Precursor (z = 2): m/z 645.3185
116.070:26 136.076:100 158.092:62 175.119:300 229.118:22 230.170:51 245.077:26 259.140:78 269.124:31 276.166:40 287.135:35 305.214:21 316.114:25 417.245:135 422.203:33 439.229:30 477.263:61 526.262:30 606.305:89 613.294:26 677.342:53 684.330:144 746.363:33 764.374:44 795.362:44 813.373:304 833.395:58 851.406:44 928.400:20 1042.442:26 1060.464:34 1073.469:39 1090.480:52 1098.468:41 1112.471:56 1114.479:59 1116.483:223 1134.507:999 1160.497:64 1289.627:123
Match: [+304.2071]-GDEASSYTR, 99%
PTMs: a TMTpro tag on the N-terminus
Formula: C47[13C]7H85N13[15N]2O21
Bond coverage: 8 of 8
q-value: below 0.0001
Protein match: Zinc finger CCCH domain-containing protein 11A (Zc3h11a, Q6NZF1)
Protein's organism: Mus musculus
Precursor neutral mass: 1288.622 Da
Order not shown by the fragments: none
Assigned peaks:
175.119  y1
276.166  y2
439.229  y3
526.262  y4
613.294  y5
684.330  y6
813.373  y7
928.400  y8
477.263  b2
606.305  b3
677.342  b4
764.374  b5
851.406  b6
158.092  y1-NH3
259.140  y2-NH3
422.203  y3-NH3
795.362  y7-H2O
746.363  b5-H2O
833.395  b6-H2O
1289.627  prec
245.077  internal-DE
316.114  internal-DEA
136.076  imm Y
305.214  tag ion

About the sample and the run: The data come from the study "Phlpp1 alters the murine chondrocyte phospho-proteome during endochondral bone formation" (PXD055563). Species sampled: Mus musculus. Sample conditions: material: chondrocytes; extract: total protein (unenriched); fraction: 09. The protease used was trypsin. Which instrument? Orbitrap Fusion Lumos.